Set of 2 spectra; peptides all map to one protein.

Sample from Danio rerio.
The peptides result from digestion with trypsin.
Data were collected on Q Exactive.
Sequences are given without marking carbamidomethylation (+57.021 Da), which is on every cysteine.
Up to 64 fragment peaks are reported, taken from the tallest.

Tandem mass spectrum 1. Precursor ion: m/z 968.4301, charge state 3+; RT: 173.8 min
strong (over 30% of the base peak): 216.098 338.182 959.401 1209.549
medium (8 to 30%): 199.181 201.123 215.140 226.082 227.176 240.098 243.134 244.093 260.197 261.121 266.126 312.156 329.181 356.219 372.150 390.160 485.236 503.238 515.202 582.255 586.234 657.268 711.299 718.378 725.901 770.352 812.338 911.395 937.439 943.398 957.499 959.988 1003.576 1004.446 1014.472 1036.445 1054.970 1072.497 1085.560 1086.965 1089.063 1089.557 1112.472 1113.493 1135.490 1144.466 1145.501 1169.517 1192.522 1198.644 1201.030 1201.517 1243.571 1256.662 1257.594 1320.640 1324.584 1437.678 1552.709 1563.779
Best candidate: SSSQLLDTWGM(+15.99)EDIDHIFTEEDYR
Match confidence: 99%
Explained peaks: internal LL-CO = 199.181, internal SQ = 216.098, internal LL = 227.176, b3-H2O = 244.093, internal SQL = 329.181, y2 = 338.182, b4-H2O = 372.150, b4 = 390.160, b5-H2O = 485.236, b5 = 503.238, y4 = 582.255, y5 = 711.299, y6 = 812.338, y15²⁺ = 943.398, y7 = 959.401, y16-CH4SO²⁺ = 1004.446, y16²⁺ = 1036.445, y17-CH4SO²⁺ = 1054.970, y8 = 1072.497, y17²⁺ = 1086.965, y18-CH4SO²⁺ = 1112.472, y18-H2O²⁺ = 1135.490, y18²⁺ = 1144.466, y9-NH3 = 1192.522, y19²⁺ = 1201.030, y9 = 1209.549, y10 = 1324.584, y11 = 1437.678, y12 = 1552.709

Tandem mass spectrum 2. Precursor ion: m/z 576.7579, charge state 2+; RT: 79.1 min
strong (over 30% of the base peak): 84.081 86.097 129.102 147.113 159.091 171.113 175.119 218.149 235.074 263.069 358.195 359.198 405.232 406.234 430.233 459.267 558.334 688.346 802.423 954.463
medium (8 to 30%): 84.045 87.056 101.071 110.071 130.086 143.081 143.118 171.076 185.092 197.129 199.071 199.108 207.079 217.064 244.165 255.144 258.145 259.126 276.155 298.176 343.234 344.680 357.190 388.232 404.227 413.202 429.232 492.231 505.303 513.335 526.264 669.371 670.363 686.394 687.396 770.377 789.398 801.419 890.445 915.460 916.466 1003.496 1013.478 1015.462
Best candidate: M(+15.99)DTTPVTDEK
Match confidence: 99%
Explained peaks: Imm-E-H2O = 84.045, Imm-K-NH3 = 84.081, y1-H2O = 129.102, y1-NH3 = 130.086, y1 = 147.113, b2-CH4SO = 199.071, a2 = 235.074, y2-H2O = 258.145, y2-NH3 = 259.126, b2 = 263.069, y2 = 276.155, internal TPV = 298.176, y6²⁺ = 344.680, internal PVTD = 413.202, y4 = 492.231, y6 = 688.346, y7 = 789.398, y8 = 890.445
Likely co-fragmented peptide: M(+15.99)SNDQVANVR/2 at m/z 575.27, with y1 = 175.119, y3 = 388.232, y4 = 459.267, y5 = 558.334, y6 = 686.394, y7 = 801.419, y8 = 915.460

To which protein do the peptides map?
Chromodomain-helicase-DNA-binding protein 4a isoform X1 (chd4a, A0A8M9PRM2).